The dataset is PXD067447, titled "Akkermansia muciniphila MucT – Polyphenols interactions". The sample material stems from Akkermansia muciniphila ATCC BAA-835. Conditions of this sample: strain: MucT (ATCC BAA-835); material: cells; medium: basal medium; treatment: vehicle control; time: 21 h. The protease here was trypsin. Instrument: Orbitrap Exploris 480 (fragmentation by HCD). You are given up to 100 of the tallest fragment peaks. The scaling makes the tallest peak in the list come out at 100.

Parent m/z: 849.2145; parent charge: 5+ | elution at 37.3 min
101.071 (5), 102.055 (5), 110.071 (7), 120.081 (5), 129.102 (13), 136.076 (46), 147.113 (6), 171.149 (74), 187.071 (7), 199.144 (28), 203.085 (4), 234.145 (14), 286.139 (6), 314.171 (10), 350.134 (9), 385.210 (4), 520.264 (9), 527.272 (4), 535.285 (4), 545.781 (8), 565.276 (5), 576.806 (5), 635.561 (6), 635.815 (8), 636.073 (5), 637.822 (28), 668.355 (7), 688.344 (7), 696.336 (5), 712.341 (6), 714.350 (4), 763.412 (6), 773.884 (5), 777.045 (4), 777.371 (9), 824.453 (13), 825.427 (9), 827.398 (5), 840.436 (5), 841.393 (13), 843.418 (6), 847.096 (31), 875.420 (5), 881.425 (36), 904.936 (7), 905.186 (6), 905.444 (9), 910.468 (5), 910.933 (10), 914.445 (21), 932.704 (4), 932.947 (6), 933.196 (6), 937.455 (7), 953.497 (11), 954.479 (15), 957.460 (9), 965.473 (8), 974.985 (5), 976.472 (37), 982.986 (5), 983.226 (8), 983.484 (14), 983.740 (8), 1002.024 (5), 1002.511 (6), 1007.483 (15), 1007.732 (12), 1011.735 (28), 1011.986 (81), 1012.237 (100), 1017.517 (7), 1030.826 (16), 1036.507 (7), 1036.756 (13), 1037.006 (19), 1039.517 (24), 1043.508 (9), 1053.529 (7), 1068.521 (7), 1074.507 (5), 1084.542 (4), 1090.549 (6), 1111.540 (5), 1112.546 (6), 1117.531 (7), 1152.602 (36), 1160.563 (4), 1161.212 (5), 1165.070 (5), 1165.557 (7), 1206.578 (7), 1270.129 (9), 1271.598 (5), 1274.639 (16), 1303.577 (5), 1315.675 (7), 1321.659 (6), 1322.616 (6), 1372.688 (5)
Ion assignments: 101.071 immonium Q | 102.055 immonium E | 110.071 immonium H | 120.081 immonium F | 129.102 y1-H2O | 136.076 immonium Y | 147.113 y1 | 171.149 a2 | 187.071 int(DA) | 199.144 b2 | 203.085 int(VC) | 234.145 y2 | 286.139 int(VDA) | 314.171 b3 | 350.134 int(YGE) | 385.210 b4 | 520.264 b9²⁺ | 545.781 y10²⁺ | 576.806 b10²⁺ | 637.822 y12²⁺ | 668.355 y6 | 688.344 y13²⁺ | 763.412 b7 | 777.045 y22³⁺ | 824.453 y8 | 843.418 b15-H2O²⁺ | 847.096 y24³⁺ | 881.425 y25³⁺ | 910.468 b8 | 910.933 y18²⁺ | 914.445 y26³⁺ | 953.497 y9 | 957.460 b17²⁺ | 974.985 y19²⁺ | 976.472 y28³⁺ | 1030.826 y29³⁺ | 1039.517 b9 | 1043.508 y20²⁺ | 1068.521 y30³⁺ | 1090.549 y10 | 1111.540 y31³⁺ | 1152.602 b10 | 1160.563 y32³⁺ | 1165.070 y22²⁺ | 1270.129 y24²⁺ | 1274.639 y12 | 1315.675 b11 | 1372.688 b12
Peptide candidates:
  VVDALQHFELYGEVCPLGWHKGDAAMTPSHEGVASYLSK | 0.99
Modifications: none; Share of listed intensity explained: 54%; Organism: Akkermansia muciniphila